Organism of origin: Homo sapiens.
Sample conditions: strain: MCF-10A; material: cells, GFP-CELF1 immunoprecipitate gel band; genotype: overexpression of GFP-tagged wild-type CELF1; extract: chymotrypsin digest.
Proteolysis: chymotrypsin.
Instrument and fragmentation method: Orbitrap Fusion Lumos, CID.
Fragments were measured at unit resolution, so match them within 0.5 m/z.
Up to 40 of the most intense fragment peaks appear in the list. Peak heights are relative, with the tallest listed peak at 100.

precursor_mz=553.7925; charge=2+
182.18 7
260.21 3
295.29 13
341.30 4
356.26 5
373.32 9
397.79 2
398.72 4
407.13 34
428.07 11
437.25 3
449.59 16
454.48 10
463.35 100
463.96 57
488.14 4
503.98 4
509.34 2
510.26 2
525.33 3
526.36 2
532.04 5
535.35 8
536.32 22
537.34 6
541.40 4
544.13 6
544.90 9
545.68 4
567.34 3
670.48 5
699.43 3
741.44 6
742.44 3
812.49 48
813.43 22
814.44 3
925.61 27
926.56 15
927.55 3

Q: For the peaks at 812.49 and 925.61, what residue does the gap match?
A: Difference 113.12, in line with leucine or isoleucine (L/I) (residue mass 113.08).

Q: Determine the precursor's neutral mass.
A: 1105.570 Da, where the mass equals 2 times (m/z − 1.00728).

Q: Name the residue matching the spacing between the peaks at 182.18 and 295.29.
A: That is a gap of 113.11, so it matches leucine or isoleucine (L/I) (residue mass 113.08).

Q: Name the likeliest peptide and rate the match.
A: IAREAEAAIY
Assignment confidence: 0.99

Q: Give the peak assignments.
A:
mz,ion
182.18,y(1)
295.29,y(2)
341.30,b(3)
407.13,b(8)(2+)
437.25,y(4)
454.48,b(9)-H2O(2+)
463.35,b(9)(2+)
541.40,b(5)
544.90,parent-H2O(2+)
670.48,b(6)
741.44,b(7)
742.44,b(7) isotope
812.49,b(8)
813.43,b(8) isotope
925.61,b(9)
926.56,b(9) isotope

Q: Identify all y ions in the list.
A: y1, y2 and y4.

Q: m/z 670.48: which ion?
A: m/z 670.48, ion b(6), the first 6 residues (IAREAE), charge 1+.

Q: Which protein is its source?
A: Pyruvate kinase PKM (PKM, P14618), residues 381 to 390.